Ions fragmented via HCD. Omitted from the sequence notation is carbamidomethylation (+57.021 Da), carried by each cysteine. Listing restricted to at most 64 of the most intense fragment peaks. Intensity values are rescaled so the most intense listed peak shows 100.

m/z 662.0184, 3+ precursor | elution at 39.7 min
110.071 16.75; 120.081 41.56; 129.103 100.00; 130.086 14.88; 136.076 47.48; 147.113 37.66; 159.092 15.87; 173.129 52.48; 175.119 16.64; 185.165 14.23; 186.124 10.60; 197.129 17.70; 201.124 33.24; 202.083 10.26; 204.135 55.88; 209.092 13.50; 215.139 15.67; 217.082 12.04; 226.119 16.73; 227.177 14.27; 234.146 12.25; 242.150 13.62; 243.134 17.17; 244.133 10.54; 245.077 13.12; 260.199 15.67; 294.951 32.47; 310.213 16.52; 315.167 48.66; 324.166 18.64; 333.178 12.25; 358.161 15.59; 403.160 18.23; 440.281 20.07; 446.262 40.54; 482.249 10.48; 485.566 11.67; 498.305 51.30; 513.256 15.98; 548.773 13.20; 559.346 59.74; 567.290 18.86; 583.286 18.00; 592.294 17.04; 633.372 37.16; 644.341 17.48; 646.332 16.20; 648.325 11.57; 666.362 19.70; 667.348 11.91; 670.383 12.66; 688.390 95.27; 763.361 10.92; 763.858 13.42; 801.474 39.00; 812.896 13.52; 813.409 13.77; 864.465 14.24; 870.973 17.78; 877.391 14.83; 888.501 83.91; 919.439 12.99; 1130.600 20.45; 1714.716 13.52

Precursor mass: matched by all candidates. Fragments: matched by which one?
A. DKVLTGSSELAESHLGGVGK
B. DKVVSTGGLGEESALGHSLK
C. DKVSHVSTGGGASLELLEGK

Which one? C, DKVSHVSTGGGASLELLEGK.

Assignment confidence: 99%
Explained peaks:
110.071  imm. H
129.103  y1-H2O
130.086  y1-NH3
147.113  y1
173.129  internal-SL-CO
186.124  y2-H2O
201.124  internal-SL
204.135  y2
215.139  internal-LE-CO
226.119  b2-H2O
227.177  internal-LL
243.134  internal-LE
244.133  b2
315.167  y3-H2O
324.166  internal-VSH
333.178  y3
446.262  y4
513.256  b11++
548.773  b12++
559.346  y5
567.290  b5
583.286  b13-H2O++
592.294  b13++
666.362  b6
670.383  y6-H2O
688.390  y6
801.474  y7
888.501  y8
1130.600  y12